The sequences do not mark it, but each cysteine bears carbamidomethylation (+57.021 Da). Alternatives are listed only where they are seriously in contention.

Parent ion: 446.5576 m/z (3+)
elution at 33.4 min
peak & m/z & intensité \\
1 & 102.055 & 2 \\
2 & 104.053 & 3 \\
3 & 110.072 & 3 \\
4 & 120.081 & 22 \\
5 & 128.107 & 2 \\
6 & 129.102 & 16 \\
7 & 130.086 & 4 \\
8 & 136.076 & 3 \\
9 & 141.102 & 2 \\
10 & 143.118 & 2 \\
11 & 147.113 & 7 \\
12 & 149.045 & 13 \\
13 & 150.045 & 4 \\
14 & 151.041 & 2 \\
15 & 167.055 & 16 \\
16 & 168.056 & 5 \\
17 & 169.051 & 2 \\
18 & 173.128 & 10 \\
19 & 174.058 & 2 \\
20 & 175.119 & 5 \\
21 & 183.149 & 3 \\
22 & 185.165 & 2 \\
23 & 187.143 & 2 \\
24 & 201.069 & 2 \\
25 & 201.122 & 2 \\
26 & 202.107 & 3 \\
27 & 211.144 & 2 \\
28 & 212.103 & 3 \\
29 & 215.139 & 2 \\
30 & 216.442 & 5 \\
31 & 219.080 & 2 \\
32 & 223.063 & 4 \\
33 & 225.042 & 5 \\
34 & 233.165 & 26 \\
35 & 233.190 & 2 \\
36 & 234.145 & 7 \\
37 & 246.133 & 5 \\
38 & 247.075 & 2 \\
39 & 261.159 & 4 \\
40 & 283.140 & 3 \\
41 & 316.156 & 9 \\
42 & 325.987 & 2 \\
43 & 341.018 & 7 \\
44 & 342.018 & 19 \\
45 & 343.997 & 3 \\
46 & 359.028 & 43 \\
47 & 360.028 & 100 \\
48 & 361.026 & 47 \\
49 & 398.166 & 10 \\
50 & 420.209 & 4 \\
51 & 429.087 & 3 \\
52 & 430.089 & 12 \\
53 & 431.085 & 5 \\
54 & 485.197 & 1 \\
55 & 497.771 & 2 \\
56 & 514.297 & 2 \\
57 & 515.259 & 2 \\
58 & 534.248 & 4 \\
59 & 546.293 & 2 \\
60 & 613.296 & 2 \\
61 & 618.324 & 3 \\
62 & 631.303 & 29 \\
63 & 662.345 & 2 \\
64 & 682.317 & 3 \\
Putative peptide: MDPLAKPM(+15.99)QYK
Certainty: very likely
Next best: none found
Modifications: oxidation on M8; Molecular formula: C59H96N14O17S2; Precursor error: -0.7 ppm; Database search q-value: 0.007; Protein match: Ubiquitin carboxyl-terminal hydrolase 15 (Usp15, Q8R5H1); Neutral mass: 1336.651 Da; Stretches of unproven order: M1-D2, L4-K6, P7-Y10
Explained peaks:
- 104.053: imm M
- 129.102: y1-H2O
- 130.086: y1-NH3
- 136.076: imm Y
- 147.113: y1
- 219.080: a2
- 247.075: b2
- 497.771: y8^2
- 514.297: y9-CH4SO^2
- 546.293: y9^2
- 618.324: y5-CH4SO
- 682.317: y5

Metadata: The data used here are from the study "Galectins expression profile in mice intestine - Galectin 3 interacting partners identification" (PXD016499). Sample origin: Mus musculus. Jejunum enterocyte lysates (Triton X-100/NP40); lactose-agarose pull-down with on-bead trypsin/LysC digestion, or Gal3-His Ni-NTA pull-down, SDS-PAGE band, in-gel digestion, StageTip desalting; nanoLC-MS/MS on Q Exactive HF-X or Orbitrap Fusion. The sample: strain: C57BL/6; material: jejunum enterocytes. Proteins were digested with trypsin. The experiment used HCD for fragmentation.